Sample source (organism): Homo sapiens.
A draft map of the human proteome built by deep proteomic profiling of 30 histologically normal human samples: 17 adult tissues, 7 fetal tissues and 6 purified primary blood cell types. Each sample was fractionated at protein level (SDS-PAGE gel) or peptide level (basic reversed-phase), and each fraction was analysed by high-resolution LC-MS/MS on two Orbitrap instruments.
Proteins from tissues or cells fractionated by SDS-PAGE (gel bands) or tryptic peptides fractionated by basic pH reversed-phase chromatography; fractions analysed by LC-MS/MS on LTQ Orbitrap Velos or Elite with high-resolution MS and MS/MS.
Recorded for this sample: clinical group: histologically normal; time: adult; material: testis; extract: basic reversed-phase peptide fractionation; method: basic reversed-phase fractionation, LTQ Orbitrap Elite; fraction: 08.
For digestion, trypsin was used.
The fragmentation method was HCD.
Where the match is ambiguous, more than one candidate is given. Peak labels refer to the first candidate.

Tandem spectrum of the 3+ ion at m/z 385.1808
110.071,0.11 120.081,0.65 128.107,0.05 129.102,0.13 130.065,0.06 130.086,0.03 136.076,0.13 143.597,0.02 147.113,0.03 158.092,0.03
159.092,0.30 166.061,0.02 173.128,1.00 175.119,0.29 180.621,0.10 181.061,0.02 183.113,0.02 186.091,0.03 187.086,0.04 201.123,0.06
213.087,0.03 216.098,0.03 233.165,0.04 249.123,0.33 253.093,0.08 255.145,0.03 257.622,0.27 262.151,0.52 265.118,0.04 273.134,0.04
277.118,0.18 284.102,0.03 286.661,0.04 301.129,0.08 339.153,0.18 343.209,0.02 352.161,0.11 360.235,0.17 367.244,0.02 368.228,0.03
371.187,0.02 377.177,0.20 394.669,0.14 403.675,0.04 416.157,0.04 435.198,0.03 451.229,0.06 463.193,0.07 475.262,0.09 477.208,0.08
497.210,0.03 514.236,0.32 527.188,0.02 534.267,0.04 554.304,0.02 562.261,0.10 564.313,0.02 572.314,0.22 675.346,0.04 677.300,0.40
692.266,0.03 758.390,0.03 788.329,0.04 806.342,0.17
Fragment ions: 173.128 [a2], 120.081 [imm. F], 262.151 [y2], 677.300 [y5], 249.123 [int(FE-CO)], 514.236 [y4], 175.119 [y1], 257.622 [y4++], 377.177 [y3], 339.153 [y5++], 277.118 [int(FE)], 806.342 [y6], 394.669 [y6-H2O++], 136.076 [imm. Y], 110.071 [imm. H], 301.129 [int(YH)], 477.208 [y7++], 253.093 [int(HD)], 201.123 [b2], 403.675 [y6++], 273.134 [int(YH-CO)], 416.157 [int(YHD)], 788.329 [y6-H2O], 497.210 [y4-NH3], 158.092 [y1-NH3], 183.113 [b2-H2O]
First choice: SLFEYHDSR 0.99
Modified residues: none
Chemical formula: C51H72N14O17
Calculated mass: 1152.5200 Da
Matched intensity: 71%
Backbone bonds with an ion: 7 of 8
Protein's organism: Homo sapiens
Residues whose order the peaks leave open: S1-L2